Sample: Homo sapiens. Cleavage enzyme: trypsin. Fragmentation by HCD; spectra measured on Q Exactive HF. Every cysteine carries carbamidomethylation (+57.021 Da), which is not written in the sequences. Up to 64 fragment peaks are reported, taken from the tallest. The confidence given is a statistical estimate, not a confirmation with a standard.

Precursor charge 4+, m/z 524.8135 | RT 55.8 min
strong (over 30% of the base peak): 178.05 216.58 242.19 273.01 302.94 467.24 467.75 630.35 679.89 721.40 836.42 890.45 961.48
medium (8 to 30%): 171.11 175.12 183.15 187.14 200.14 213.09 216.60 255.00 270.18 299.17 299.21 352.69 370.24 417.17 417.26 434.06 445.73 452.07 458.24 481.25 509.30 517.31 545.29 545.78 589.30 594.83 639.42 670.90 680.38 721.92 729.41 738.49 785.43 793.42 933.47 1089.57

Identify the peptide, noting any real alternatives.
LKVGLQVVAVKAPGFGDNRK
Probability correct: 0.99

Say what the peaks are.
| m/z | ion |
|---|---|
| 417.26 | y(3) |
| 589.30 | y(5) |
| 890.45 | y(8) |
| 445.73 | y(8)++ |
| 961.48 | y(9) |
| 481.25 | y(9)++ |
| 1089.57 | y(10) |
| 545.29 | y(10)++ |
| 594.83 | y(11)++ |
| 630.35 | y(12)++ |
| 679.89 | y(13)++ |
| 729.41 | y(14)++ |
| 242.19 | b(2) |
| 639.42 | b(6) |
| 738.49 | b(7) |
| 270.18 | int(VGL) |
| 299.17 | int(GLQ) |
| 299.21 | int(AVK) |
| 370.24 | int(AVKA) |

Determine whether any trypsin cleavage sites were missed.
3 altogether: after K2, K11 and R19.

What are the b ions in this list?
b2, b6 and b7.

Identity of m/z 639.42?
Ion: b(6). m/z: 639.42. Corresponds to the first 6 residues (LKVGLQ), charge 1+.